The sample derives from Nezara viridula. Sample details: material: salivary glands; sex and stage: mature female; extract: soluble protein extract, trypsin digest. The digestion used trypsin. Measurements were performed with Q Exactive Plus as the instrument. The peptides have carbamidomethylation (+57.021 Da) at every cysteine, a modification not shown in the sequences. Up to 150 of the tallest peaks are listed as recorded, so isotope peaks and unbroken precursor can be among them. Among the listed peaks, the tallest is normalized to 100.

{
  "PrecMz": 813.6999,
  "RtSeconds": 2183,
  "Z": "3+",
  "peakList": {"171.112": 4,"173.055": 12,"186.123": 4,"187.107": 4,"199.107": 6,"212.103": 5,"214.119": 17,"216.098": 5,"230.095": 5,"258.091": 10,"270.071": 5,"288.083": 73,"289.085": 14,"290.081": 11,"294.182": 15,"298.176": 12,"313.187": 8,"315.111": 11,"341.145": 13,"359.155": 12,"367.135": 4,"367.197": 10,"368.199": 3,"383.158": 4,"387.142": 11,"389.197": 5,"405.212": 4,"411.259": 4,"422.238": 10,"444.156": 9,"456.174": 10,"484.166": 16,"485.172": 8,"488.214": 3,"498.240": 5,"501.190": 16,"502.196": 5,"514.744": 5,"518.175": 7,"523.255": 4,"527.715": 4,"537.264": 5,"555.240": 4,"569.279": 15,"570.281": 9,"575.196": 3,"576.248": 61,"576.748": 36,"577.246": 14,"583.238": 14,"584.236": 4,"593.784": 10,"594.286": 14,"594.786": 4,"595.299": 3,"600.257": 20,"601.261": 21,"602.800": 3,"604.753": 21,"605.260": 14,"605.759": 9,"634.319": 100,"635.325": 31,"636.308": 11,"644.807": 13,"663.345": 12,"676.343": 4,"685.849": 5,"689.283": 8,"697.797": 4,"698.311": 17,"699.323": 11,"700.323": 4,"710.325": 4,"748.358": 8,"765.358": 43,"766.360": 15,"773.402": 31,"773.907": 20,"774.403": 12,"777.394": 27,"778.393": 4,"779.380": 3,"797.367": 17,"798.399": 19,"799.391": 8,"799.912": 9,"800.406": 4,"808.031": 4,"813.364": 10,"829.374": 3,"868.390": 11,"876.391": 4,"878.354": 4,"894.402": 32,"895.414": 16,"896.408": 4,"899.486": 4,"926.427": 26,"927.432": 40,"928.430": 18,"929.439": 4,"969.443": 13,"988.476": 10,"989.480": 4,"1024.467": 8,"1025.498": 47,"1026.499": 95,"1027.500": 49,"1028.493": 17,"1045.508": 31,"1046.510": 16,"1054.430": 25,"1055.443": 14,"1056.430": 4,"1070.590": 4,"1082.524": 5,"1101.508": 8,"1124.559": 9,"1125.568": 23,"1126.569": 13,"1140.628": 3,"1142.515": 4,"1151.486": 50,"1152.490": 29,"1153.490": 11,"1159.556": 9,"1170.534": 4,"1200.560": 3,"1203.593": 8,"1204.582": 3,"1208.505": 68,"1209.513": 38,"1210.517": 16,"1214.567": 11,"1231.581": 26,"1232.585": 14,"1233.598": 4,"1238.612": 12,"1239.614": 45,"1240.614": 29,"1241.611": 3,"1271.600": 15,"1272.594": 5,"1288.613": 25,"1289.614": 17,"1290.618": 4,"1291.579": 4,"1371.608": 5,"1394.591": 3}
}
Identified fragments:
mz,ion
294.18,y2
422.24,y3
537.26,y4
634.32,y5
765.36,y6
894.40,y7
1054.43,y8
527.72,y8 2+
1151.49,y9
576.25,y9 2+
1208.51,y10
604.75,y10 2+
1394.59,y11
697.80,y11 2+
199.11,b2
298.18,b3
411.26,b4
663.35,b6
777.39,b7
389.20,b7 2+
988.48,b9
1045.51,b10
523.26,b10 2+
1231.58,b11
1288.61,b12
644.81,b12 2+
405.21,y3-NH3
876.39,y7-H2O
689.28,y11-NH3 2+
514.74,b10-NH3 2+
1214.57,b11-NH3
171.11,a2
1203.59,a11
808.03,prec-NH3 3+
212.10,int. NP
230.10,int. PC-CO
258.09,int. PC
290.08,int. CE
315.11,int. GPC
341.15,int. PDQ
367.14,int. HDN
444.16,int. GPCE
488.21,int. PDQF
518.18,int. PCEM
676.34,int. PVIHDN
576.75,y9 2+ isotope
577.25,y9 2+ 2nd isotope
635.33,y5 isotope
766.36,y6 isotope
778.39,b7 isotope
989.48,b9 isotope
1046.51,b10 isotope
1152.49,y9 isotope
1153.49,y9 2nd isotope
1209.51,y10 isotope
1210.52,y10 2nd isotope
1232.59,b11 isotope
1233.60,b11 2nd isotope
1289.61,b12 isotope
1290.62,b12 2nd isotope
Matches:
#1 TPVIHDNPNGWGPCEMPDQFK 0.99
Mods: only the fixed ones; Theoretical neutral mass: 2438.0784 Da; Mass error: -0.2 ppm; Bond coverage: 16 of 20; Protein's organism: Nezara viridula; Measured neutral mass: 2438.078 Da
Looks chimeric with: DGDVNVVEVEAMGYK, charge 2, m/z 812.88; its peaks: b2 173.06, b3 288.08, y3 367.20, y4 498.24, b5 501.19, b6 600.26, y8 926.43, y9 1025.50, y10 1124.56, y11 1238.61